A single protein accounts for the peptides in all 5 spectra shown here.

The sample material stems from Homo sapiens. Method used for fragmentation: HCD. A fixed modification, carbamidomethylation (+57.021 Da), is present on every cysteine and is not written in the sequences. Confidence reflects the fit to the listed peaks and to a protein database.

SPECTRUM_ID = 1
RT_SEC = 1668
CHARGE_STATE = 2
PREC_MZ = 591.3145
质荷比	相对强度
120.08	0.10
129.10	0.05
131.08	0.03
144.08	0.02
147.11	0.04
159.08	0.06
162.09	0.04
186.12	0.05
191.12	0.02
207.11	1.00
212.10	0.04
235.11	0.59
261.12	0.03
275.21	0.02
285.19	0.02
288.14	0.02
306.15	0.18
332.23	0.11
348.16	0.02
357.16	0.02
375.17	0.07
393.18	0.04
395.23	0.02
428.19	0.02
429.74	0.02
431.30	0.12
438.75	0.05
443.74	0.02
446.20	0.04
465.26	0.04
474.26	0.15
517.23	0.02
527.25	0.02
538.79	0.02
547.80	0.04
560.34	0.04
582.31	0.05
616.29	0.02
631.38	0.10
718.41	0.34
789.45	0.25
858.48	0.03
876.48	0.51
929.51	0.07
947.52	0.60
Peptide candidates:
- SFASASAEVGKK (near certain, 99%)
Interpreted peaks: {"imm. F": 120.08, "y1-H2O": 129.10, "int(AS-CO)": 131.08, "y1": 147.11, "int(AS)": 159.08, "int(GK)": 186.12, "a2": 207.11, "b2": 235.11, "y2": 275.21, "int(VGK)": 285.19, "b3-H2O": 288.14, "b3": 306.15, "y3": 332.23, "b4-H2O": 375.17, "b4": 393.18, "y8 2+": 395.23, "y9-H2O 2+": 429.74, "y4": 431.30, "y9 2+": 438.75, "b5-H2O": 446.20, "y10-H2O 2+": 465.26, "y10 2+": 474.26, "y11-H2O 2+": 538.79, "y11 2+": 547.80, "y5": 560.34, "prec-H2O 2+": 582.31, "y6": 631.38, "y7": 718.41, "y8": 789.45, "y9-H2O": 858.48, "y9": 876.48, "y10-H2O": 929.51, "y10": 947.52}

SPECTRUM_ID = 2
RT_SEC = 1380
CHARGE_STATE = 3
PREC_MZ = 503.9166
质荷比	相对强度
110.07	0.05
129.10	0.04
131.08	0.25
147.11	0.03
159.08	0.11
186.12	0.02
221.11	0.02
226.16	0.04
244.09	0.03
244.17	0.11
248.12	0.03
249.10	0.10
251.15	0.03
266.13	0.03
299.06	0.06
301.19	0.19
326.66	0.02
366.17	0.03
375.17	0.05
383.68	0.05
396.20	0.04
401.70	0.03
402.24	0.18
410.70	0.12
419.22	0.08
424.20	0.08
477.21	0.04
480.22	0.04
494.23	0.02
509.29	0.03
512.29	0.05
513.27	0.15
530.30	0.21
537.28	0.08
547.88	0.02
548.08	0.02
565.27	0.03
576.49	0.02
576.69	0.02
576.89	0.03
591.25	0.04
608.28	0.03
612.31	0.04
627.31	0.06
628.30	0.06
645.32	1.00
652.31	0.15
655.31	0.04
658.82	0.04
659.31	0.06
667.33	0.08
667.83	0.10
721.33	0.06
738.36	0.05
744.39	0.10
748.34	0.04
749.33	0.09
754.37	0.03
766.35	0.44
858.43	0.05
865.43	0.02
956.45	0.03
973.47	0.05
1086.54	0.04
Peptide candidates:
- SAQHLDNVDQTGPK (near certain, 99%)
Interpreted peaks: {"imm. H": 110.07, "y1-H2O": 129.10, "a2": 131.08, "y1": 147.11, "b2": 159.08, "y2-H2O": 226.16, "int(DQ)": 244.09, "y2": 244.17, "int(HL)": 251.15, "int(QH)": 266.13, "y3": 301.19, "b6 2+": 326.66, "b7-NH3 2+": 375.17, "b7 2+": 383.68, "a4": 396.20, "y4": 402.24, "b4": 424.20, "int(HLDN)": 480.22, "a5": 509.29, "y5-H2O": 512.29, "y5-NH3": 513.27, "y5": 530.30, "b5": 537.28, "y11 2+": 612.31, "y6-H2O": 627.31, "y6-NH3": 628.30, "y6": 645.32, "b6": 652.31, "y12-H2O 2+": 667.33, "y12-NH3 2+": 667.83, "a7": 738.36, "y7": 744.39, "b7-H2O": 748.34, "b7-NH3": 749.33, "b7": 766.35, "y8": 858.43, "b8": 865.43, "y9-NH3": 956.45, "y9": 973.47, "y10": 1086.54}

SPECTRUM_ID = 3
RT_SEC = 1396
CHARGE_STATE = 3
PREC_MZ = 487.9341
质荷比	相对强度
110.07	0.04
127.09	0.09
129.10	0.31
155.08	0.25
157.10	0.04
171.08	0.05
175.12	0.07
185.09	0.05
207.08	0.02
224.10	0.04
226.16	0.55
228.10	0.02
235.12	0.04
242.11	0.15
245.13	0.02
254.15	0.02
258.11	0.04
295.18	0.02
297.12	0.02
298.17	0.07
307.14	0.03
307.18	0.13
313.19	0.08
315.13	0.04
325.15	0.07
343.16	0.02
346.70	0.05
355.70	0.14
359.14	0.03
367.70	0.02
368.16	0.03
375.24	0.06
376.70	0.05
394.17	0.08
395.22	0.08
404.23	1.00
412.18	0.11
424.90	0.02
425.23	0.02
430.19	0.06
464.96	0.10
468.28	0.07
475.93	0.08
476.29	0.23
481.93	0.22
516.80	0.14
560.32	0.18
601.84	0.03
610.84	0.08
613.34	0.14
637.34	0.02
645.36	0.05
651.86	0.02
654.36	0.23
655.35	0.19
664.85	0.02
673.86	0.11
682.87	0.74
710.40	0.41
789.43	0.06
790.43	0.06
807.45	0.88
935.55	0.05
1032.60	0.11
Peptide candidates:
- PGSTSPKPPHTLSR (near certain, 99%)
Interpreted peaks: {"imm. H": 110.07, "a2": 127.09, "b2": 155.08, "int(SP-CO)": 157.10, "y1": 175.12, "int(SP)": 185.09, "b3-H2O": 224.10, "int(PK)": 226.16, "int(PH)": 235.12, "b3": 242.11, "y2-NH3": 245.13, "int(SPK-H2O)": 295.18, "y5-H2O 2+": 298.17, "y5 2+": 307.18, "int(SPK)": 313.19, "b4-H2O": 325.15, "b4": 343.16, "y6-H2O 2+": 346.70, "y6 2+": 355.70, "b8-H2O 2+": 367.70, "y3": 375.24, "b8 2+": 376.70, "y7-H2O 2+": 395.22, "y7 2+": 404.23, "b5-H2O": 412.18, "b9 2+": 425.23, "b5": 430.19, "y8 2+": 468.28, "y4": 476.29, "prec-H2O 3+": 481.93, "y9 2+": 516.80, "y10 2+": 560.32, "y11-H2O 2+": 601.84, "y11 2+": 610.84, "y5": 613.34, "b7-H2O": 637.34, "y12-H2O 2+": 645.36, "y12 2+": 654.36, "b7": 655.35, "y13-H2O 2+": 673.86, "y13 2+": 682.87, "y6": 710.40, "y7-H2O": 789.43, "y7-NH3": 790.43, "y7": 807.45, "y8": 935.55, "y9": 1032.60}

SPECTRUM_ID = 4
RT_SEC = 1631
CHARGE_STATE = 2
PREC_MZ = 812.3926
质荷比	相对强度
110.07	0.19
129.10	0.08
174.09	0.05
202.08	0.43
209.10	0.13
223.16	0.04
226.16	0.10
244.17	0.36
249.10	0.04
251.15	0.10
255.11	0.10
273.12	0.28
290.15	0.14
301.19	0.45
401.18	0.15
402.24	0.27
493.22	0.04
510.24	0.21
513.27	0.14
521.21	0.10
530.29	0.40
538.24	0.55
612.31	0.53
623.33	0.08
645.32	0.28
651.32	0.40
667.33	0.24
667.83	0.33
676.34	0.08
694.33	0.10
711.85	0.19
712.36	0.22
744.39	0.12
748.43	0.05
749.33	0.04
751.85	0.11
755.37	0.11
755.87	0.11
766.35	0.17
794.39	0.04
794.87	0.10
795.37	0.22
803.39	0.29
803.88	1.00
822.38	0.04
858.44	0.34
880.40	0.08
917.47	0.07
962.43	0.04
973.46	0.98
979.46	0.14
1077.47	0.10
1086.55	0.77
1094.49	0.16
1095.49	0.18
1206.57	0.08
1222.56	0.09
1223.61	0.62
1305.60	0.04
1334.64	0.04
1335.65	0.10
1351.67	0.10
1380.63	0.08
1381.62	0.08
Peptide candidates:
- NSAQHLDNVDQTGPK (near certain, 99%)
Interpreted peaks: {"imm. H": 110.07, "y1-H2O": 129.10, "a2": 174.09, "b2": 202.08, "int(HL-CO)": 223.16, "y2-H2O": 226.16, "y2": 244.17, "int(HL)": 251.15, "b3-H2O": 255.11, "b3": 273.12, "y3": 301.19, "b4": 401.18, "y4": 402.24, "a5": 510.24, "y5-NH3": 513.27, "b5-NH3": 521.21, "y5": 530.29, "b5": 538.24, "y11 2+": 612.31, "a6": 623.33, "y6": 645.32, "b6": 651.32, "y12-H2O 2+": 667.33, "y12-NH3 2+": 667.83, "y12 2+": 676.34, "y13 2+": 711.85, "y13 2+ isotope": 712.36, "y7": 744.39, "b7-NH3": 749.33, "y14 2+": 755.37, "y14 2+ isotope": 755.87, "b7": 766.35, "prec-H2O 2+": 803.39, "prec-NH3 2+": 803.88, "y8": 858.44, "b8": 880.40, "b9-NH3": 962.43, "y9": 973.46, "b9": 979.46, "b10-NH3": 1077.47, "y10": 1086.55, "b10": 1094.49, "b10 isotope": 1095.49, "b11": 1222.56, "y11": 1223.61, "b12-H2O": 1305.60, "y12-NH3": 1334.64, "y12": 1351.67, "b13": 1380.63}

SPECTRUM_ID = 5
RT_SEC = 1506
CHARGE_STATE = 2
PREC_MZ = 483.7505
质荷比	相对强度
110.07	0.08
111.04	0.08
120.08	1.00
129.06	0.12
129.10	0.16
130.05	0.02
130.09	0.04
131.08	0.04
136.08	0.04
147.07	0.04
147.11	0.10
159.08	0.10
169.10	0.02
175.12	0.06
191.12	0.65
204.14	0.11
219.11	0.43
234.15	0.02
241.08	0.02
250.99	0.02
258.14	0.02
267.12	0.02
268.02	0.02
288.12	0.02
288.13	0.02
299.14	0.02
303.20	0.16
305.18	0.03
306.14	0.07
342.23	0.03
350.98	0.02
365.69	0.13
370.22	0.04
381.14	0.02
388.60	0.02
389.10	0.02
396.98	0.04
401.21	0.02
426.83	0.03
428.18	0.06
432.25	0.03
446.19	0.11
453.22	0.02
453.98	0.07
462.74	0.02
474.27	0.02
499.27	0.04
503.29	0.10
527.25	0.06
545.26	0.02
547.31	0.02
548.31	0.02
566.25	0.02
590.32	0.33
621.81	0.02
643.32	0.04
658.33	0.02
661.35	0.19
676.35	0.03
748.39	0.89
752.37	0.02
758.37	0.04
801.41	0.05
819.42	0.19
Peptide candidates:
- FASASAEVGK (near certain, 99%)
Interpreted peaks: {"imm. F": 120.08, "y1-H2O": 129.10, "y1-NH3": 130.09, "int(AS-CO)": 131.08, "y1": 147.11, "int(AS)": 159.08, "a2": 191.12, "y2": 204.14, "b2": 219.11, "b3-H2O": 288.13, "y3": 303.20, "b3": 306.14, "y8-H2O 2+": 365.69, "y9-H2O 2+": 401.21, "y4": 432.25, "y5": 503.29, "y6": 590.32, "y7": 661.35, "y8": 748.39, "y9-H2O": 801.41, "y9": 819.42}

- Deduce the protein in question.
  Ribosomal RNA-processing protein 8 (RRP8, O43159).

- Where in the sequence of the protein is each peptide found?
  SFASASAEVGKK (80-91), FASASAEVGK (81-90), NSAQHLDNVDQTGPK (143-157), SAQHLDNVDQTGPK (144-157), PGSTSPKPPHTLSR (172-185).

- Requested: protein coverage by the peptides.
  covered=41; length=456 residues; coverage=9%